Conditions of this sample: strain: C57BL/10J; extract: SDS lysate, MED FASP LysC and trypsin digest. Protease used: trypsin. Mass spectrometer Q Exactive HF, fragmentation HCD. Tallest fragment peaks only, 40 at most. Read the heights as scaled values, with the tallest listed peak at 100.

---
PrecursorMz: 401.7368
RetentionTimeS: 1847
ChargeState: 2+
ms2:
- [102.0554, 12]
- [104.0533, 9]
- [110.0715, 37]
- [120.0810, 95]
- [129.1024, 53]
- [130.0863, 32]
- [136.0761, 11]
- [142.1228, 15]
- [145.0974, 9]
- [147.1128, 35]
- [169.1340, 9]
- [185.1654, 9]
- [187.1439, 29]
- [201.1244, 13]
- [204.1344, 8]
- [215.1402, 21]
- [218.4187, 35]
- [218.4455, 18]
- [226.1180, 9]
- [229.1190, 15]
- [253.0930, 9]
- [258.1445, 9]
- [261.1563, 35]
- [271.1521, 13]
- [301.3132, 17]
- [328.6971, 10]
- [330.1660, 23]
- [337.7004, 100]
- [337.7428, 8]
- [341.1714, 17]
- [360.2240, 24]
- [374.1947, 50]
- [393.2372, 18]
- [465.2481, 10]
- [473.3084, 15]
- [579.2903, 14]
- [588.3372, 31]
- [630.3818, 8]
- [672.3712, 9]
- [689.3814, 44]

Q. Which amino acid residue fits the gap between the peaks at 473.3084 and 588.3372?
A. Gap 115.0288: aspartate (D), residue mass 115.0269.

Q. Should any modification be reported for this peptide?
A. Negative.

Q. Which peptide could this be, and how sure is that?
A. ITDIVNK
Assignment confidence: very high, 99%

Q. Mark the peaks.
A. 147.1128 = y1; 261.1563 = y2; 360.2240 = y3; 473.3084 = y4; 588.3372 = y5; 689.3814 = y6; 215.1402 = b2; 330.1660 = b3; 129.1024 = y1-H2O; 130.0863 = y1-NH3; 187.1439 = a2

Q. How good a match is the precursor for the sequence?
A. Error in ppm: -0.7 (calculated m/z 401.7371).